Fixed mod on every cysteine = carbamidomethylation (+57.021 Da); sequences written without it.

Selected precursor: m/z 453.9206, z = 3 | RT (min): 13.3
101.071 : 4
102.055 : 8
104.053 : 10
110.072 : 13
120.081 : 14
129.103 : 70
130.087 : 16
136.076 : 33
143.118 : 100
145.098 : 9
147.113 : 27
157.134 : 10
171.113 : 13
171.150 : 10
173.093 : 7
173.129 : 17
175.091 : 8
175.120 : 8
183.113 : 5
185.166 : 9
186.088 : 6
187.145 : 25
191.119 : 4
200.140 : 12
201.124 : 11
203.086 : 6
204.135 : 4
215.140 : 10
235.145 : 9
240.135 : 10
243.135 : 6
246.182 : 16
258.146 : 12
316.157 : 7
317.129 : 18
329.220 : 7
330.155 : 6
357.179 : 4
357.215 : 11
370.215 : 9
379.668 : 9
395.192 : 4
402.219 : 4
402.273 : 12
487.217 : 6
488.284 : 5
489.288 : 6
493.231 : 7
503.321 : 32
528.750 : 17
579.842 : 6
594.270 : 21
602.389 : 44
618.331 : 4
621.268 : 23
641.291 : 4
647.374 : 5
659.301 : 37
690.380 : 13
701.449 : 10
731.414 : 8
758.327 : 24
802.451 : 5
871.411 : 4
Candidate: TAKDNEVVTGVVK (0.99)
Modified residues: none; Formula: C58H102N16O21; Calculated monoisotopic mass: 1358.7405 Da; Matched intensity: 38%; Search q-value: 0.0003; Precursor neutral mass: 1358.740 Da; Residues whose order the peaks leave open: T1-A2, K3-E6
Annotation:
102.06	Imm-E
129.10	y1-H2O
130.09	y1-NH3
145.10	a2
147.11	y1
173.09	b2
173.13	y3++
240.14	int VTG-H2O
246.18	y2
258.15	int VTG
330.16	b6++
357.22	int VVTG
402.27	y4
487.22	int KDNE
503.32	y5
602.39	y6
641.29	b6-H2O
659.30	b6

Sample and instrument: Sample conditions: organism: mouse cecal microbiota; treatment: 100% U-13C glucose labelling; medium: deoxygenated M9 medium with 0.3 g/L sodium thioglycolate; setting: anaerobic incubation. Enzyme: trypsin. Spectra were acquired by HCD fragmentation; the instrument was Orbitrap Fusion Lumos.